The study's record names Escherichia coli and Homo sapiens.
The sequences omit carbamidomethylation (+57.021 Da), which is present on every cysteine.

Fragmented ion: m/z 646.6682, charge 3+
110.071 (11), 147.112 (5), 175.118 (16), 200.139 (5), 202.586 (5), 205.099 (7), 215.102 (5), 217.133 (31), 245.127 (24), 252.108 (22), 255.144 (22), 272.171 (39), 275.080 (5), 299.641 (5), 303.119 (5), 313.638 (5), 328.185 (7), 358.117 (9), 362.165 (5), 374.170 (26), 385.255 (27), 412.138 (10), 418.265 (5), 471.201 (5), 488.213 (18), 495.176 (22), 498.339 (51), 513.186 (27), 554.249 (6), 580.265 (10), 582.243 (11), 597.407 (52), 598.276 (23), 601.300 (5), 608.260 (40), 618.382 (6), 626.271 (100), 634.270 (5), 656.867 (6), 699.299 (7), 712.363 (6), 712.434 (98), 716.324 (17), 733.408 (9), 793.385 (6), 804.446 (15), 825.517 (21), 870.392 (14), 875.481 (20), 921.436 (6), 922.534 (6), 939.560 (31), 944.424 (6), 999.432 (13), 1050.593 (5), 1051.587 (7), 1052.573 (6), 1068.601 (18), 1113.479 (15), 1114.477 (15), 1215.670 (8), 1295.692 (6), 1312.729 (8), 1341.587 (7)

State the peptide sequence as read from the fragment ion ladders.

The neutral mass is 1936.983 Da for the 3+ precursor at m/z 646.6682.

y series, reading in from the C-terminus, initial value water plus a proton (19.018):
y1 175.118: +156.100 = R
y2 272.171: +97.053 = P
y3 385.255: +113.084 = L/I
y4 498.339: +113.084 = L/I
y5 597.407: +99.068 = V
y6 712.434: +115.027 = D
y7 825.517: +113.083 = L/I
y8 939.560: +114.043 = N
y9 1068.601: +129.041 = E
y10 1215.670: +147.069 = F
y11 1312.729: +97.059 = P
From the end of the y ladder to the whole peptide (MH+): 625.26 = a gap, not read here

b ions, from the N-terminus, starting at a proton (1.007):
b2 252.108: +251.101 = perhaps H + N (order unknown)
b3 412.138: +160.030 = C(+57.02)
b4 513.186: +101.048 = T
b5 626.271: +113.085 = L/I
b7 870.392: +244.121 = perhaps F + P, or L/I + M (order unknown)
b8 999.432: +129.040 = E
b9 1113.479: +114.047 = N
b11 1341.587: +228.108 = perhaps D + L/I, or E + V, or M + P (order unknown)

Result: <251.101>CTLPFENLDVLLPR, incomplete where a mass is shown. L is written for L/I.

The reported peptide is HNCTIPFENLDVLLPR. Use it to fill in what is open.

251.101: HN, 251.102 by calculation
Its calculated mass is 1936.983 Da, and the precursor gives 1936.983.

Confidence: 99%
Explained peaks: {"626.27": "b5", "712.43": "y6", "597.41": "y5", "498.34": "y4", "608.26": "b5-H2O", "272.17": "y2", "217.13": "int(PF-CO)", "939.56": "y8", "385.26": "y3", "513.19": "b4", "374.17": "int(PFE)", "245.13": "int(PF)", "598.28": "a5", "255.14": "y2-NH3", "495.18": "b4-H2O", "252.11": "b2", "825.52": "y7", "488.21": "int(PFEN)", "1068.60": "y9", "716.32": "int(PFENLD)", "175.12": "y1", "1114.48": "b9 iso1", "1113.48": "b9", "870.39": "b7", "999.43": "b8", "110.07": "Imm-H", "412.14": "b3", "1312.73": "y11", "1215.67": "y10", "1341.59": "b11", "328.19": "int(LDV)", "1295.69": "y11-NH3", "922.53": "y8-NH3", "656.87": "y11++", "313.64": "b5++", "215.10": "int(DV)", "1050.59": "y9-H2O", "362.17": "b6++", "601.30": "int(PFENL)", "275.08": "int(NC)"}